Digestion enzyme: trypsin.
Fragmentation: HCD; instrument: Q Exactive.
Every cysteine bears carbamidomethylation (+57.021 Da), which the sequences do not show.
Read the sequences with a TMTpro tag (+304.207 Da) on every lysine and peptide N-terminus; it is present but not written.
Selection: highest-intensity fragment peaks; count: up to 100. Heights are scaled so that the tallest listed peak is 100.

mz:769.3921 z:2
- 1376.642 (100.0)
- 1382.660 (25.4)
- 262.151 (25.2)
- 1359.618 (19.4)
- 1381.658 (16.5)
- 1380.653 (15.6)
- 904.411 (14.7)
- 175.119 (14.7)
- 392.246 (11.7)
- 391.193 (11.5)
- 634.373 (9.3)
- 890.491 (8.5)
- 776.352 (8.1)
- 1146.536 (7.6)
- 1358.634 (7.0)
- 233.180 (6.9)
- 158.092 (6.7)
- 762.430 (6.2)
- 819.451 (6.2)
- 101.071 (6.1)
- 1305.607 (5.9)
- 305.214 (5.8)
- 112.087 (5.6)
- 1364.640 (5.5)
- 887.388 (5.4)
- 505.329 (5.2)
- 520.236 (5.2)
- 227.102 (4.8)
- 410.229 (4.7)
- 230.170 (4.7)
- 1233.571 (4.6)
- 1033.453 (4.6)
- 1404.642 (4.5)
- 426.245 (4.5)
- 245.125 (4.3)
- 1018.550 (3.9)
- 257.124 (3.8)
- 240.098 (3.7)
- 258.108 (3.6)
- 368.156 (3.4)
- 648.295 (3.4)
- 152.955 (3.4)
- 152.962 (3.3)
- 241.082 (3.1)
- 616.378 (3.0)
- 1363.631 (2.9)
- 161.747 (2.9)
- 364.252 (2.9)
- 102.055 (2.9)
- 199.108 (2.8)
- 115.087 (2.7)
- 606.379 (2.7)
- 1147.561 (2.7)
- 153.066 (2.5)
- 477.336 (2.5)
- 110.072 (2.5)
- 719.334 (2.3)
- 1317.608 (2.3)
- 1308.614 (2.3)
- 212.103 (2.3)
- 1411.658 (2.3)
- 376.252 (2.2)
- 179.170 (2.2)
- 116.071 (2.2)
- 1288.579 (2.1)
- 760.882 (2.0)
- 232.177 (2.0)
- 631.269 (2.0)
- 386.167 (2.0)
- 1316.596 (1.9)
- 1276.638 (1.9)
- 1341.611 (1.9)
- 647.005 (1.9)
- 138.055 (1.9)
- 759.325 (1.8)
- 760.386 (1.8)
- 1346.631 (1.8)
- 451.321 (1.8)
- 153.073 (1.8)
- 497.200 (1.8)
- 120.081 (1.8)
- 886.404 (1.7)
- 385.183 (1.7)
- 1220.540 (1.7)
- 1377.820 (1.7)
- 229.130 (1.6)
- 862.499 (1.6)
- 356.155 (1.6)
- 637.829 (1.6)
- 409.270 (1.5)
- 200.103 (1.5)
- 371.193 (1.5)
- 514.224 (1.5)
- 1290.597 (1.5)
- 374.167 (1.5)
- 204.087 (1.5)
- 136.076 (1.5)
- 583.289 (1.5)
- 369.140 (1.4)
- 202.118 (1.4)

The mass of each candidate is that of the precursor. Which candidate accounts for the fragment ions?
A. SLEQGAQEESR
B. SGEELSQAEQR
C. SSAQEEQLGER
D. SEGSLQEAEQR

Answer A: SLEQGAQEESR. Ion matches (b and y): 18 for A, 3 for B, 3 for C and 3 for D.

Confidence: very high, 99%
Assigned peaks: Q immonium (101.071); E immonium (102.055); R-NH3 immonium (112.087); y1-NH3 (158.092); y1 (175.119); y2-NH3 (245.125); int. QGA (257.124); y2 (262.151); cleaved tag (305.214); a1 (364.252); int. LEQ (371.193); y3-NH3 (374.167); int. QGAQ (385.183); int. EQGA (386.167); y3 (391.193); b1 (392.246); a2 (477.336); b2 (505.329); y4 (520.236); a3 (606.379); y5-NH3 (631.269); b3 (634.373); y5 (648.295); y6 (719.334); y7-NH3 (759.325); prec-H2O++ (760.386); prec-NH3++ (760.882); b4 (762.430); y7 (776.352); b5 (819.451); a6 (862.499); y8-H2O (886.404); y8-NH3 (887.388); b6 (890.491); y8 (904.411); b7 (1018.550); y9 (1033.453); y10 (1146.536); b9 (1276.638); b10-NH3 (1346.631)